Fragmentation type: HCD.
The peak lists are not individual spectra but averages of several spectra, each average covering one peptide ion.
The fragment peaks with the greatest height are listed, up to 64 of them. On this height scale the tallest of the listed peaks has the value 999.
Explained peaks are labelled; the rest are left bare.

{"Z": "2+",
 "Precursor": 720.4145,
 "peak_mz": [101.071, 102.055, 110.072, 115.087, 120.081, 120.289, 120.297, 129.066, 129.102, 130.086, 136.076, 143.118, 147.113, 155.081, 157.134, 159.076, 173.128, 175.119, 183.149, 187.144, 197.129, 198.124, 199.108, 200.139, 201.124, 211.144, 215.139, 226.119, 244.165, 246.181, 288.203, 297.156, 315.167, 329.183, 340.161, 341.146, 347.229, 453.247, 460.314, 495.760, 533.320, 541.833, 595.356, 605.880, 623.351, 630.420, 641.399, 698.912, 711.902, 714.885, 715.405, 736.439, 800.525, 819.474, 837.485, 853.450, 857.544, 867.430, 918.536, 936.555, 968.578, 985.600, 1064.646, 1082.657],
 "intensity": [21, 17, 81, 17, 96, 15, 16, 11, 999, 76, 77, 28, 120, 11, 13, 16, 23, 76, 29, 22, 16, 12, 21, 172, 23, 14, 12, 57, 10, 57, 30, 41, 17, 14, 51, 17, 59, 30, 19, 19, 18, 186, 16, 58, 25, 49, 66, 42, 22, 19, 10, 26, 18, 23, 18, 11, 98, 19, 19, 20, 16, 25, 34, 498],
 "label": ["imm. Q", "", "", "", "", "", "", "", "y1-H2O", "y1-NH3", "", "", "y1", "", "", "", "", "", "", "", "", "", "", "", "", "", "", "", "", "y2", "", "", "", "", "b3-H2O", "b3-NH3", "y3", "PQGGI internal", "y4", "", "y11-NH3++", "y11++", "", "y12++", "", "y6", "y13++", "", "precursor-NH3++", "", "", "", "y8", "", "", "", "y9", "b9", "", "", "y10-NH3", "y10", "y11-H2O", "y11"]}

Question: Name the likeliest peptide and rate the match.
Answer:
* (+43.01)-DAKPQGGIGLLTVK: confident, 99%

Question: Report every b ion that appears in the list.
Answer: b9.